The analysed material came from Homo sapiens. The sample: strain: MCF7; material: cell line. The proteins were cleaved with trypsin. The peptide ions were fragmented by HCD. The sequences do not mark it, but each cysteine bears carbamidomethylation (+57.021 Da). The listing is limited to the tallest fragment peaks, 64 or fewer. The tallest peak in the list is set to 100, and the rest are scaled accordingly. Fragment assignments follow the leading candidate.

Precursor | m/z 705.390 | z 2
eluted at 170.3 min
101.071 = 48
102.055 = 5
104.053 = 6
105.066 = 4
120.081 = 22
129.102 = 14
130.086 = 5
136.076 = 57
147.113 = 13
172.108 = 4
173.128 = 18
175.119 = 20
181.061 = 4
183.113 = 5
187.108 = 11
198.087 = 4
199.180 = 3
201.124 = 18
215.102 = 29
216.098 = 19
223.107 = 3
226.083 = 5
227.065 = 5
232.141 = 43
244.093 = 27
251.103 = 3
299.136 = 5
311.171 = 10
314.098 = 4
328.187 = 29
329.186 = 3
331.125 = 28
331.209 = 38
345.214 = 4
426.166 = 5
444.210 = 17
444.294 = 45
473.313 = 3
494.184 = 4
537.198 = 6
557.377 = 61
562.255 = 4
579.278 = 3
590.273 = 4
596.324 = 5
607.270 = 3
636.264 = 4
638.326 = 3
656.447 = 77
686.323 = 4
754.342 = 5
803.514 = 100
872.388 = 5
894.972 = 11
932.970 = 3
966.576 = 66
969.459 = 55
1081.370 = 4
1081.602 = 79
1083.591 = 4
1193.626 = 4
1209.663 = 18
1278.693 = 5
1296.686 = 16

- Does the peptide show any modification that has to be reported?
  No.

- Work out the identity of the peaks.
  175.119: y1+ +R, 232.141: y2+ +G, 331.209: y3+ +V, 444.294: y4+ +L, 557.377: y5+ +L, 656.447: y6+ +V, 803.514: y7+ +F, 966.576: y8+ +Y, 1081.602: y9+ +D, 1209.663: y10+ +Q, 1296.686: y11+ +S, 201.124: b2+ +LS, 329.186: b3+ +Q, 444.210: b4+ +D, 607.270: b5+ +Y, 754.342: b6+ +F, 596.324: y10-H2O++, 1278.693: y11-H2O+, 183.113: b2-H2O+, 311.171: b3-H2O+, 173.128: a2+, 579.278: a5+, 198.087: int(SQ-H2O), 216.098: int(SQ), 244.093: int(QD), 331.125: int(SQD), 426.166: int(DYF), 473.313: int(FVLL), 101.071: imm Q, 120.081: imm F, 136.076: imm Y

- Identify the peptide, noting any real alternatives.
    LSQDYFVLLVGR (prob. 90%)

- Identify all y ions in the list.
  y1, y2, y3, y4, y5, y6, y7, y8, y9, y10 and y11.

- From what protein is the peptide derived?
  Molybdate-anion transporter (MFSD5, Q6N075), residues 123 to 134.

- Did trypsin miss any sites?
  The peptide contains none.